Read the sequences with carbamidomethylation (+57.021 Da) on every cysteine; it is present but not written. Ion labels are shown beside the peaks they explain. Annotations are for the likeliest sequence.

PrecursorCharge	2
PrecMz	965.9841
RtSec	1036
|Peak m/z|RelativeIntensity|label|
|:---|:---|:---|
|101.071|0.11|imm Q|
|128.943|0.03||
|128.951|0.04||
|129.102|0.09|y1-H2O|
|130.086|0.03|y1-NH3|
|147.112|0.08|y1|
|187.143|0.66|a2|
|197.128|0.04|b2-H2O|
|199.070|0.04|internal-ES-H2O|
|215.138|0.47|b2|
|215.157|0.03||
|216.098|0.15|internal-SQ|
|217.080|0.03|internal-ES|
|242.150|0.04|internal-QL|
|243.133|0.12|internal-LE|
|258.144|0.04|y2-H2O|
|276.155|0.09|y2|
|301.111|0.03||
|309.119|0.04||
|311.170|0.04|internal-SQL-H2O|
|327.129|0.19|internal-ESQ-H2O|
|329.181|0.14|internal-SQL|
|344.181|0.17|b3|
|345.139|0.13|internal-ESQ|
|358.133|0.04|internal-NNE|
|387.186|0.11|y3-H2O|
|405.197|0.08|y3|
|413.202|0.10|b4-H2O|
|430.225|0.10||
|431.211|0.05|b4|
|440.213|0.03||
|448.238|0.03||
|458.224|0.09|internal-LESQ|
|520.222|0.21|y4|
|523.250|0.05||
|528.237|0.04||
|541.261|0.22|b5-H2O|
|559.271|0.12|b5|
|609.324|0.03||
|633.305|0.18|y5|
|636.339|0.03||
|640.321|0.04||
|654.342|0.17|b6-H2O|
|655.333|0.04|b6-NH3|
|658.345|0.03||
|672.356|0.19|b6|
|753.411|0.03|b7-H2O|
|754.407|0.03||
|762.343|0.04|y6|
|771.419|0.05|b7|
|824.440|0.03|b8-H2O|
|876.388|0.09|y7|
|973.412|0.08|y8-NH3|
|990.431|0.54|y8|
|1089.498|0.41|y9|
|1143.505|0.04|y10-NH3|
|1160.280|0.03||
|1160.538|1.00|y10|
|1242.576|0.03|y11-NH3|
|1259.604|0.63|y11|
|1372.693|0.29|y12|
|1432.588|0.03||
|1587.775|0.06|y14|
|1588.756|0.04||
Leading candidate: TLESQLVAVNNELDEEK
Est. probability: 0.99
Calculated mass: 1929.9531 Da | Explained intensity: 92% | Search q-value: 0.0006 | Neutral mass: 1929.954 Da | Residues the ladder does not order: T1-L2

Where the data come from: The study's record names Dictyostelium discoideum and Salmonella enterica subsp. enterica serovar Typhimurium str. 14028S. Experimental condition: fraction: gel slice 2. Proteolysis was carried out with trypsin. Run on Q Exactive, fragmented with HCD.